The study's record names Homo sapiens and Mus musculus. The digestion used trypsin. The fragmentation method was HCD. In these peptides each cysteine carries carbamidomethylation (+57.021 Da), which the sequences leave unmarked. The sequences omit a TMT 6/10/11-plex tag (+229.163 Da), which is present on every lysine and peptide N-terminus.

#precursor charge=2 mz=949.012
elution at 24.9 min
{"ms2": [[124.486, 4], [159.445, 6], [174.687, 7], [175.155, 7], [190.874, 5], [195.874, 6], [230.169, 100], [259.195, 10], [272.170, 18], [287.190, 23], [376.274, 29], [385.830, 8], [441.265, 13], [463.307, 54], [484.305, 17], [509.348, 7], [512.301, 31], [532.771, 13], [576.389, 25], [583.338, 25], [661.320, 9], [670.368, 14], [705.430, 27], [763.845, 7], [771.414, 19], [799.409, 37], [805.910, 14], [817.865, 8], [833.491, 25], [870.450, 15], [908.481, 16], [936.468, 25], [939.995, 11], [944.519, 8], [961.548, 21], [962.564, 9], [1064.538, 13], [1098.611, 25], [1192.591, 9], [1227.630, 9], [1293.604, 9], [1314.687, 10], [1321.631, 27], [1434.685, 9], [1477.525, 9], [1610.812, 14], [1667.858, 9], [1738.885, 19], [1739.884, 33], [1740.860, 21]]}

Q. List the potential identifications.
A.
1. GPGAASEHQQEISK, 99%

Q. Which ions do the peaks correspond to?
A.
mz,ion
376.274,y1
463.307,y2
576.389,y3
705.430,y4
833.491,y5
961.548,y6
1098.611,y7
1227.630,y8
1314.687,y9
1610.812,y13
805.910,y13++
287.190,b1
441.265,b3
512.301,b4
583.338,b5
670.368,b6
799.409,b7
936.468,b8
1064.538,b9
532.771,b9++
1192.591,b10
1321.631,b11
661.320,b11++
944.519,y6-NH3
259.195,a1
484.305,a4
771.414,a7
908.481,a8
939.995,prec-H2O++
230.169,cleaved tag

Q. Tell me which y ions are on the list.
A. y1, y2, y3, y4, y5, y6, y7, y8, y9 and y13.